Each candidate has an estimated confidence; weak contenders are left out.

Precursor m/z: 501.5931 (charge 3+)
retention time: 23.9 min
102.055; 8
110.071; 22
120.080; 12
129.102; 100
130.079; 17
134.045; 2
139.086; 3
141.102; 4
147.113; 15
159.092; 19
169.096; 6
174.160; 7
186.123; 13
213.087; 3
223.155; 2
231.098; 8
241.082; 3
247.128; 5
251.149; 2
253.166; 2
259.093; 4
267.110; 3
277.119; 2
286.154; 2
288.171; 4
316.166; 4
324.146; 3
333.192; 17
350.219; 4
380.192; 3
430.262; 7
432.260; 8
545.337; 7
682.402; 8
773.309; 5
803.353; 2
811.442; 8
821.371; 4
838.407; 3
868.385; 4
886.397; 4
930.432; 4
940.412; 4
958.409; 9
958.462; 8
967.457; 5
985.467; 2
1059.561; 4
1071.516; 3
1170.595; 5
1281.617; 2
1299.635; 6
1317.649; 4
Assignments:
- 147.113: y1
- 333.192: y2
- 432.260: y3
- 545.337: y4
- 682.402: y5
- 811.442: y6
- 1059.561: y8
- 1317.649: y10
- 186.123: b2
- 821.371: b7
- 1071.516: b9
- 1170.595: b10
- 129.102: y1-H2O
- 316.166: y2-NH3
- 1299.635: y10-H2O
- 169.096: b2-NH3
- 803.353: b7-H2O
- 940.412: b8-H2O
- 213.087: internal ET-H2O
- 223.155: internal HI-CO
- 231.098: internal ET
- 241.082: internal EE-H2O
- 251.149: internal HI
- 259.093: internal EE
- 267.110: internal EH
- 277.119: internal FE
- 286.154: internal VW
- 350.219: internal HIV
- 380.192: internal EHI
- 102.055: imm. E
- 110.071: imm. H
- 120.080: imm. F
- 159.092: imm. W
Rank 1: GKEETFEHIVWK
Match confidence: firm, 99%
Chemical formula: C70H103N17O20 | Share of listed intensity explained: 76% | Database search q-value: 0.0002 | Neutral mass: 1501.757 Da | Order taken from the database: G1-K2, T5-F6

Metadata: Protease used: trypsin.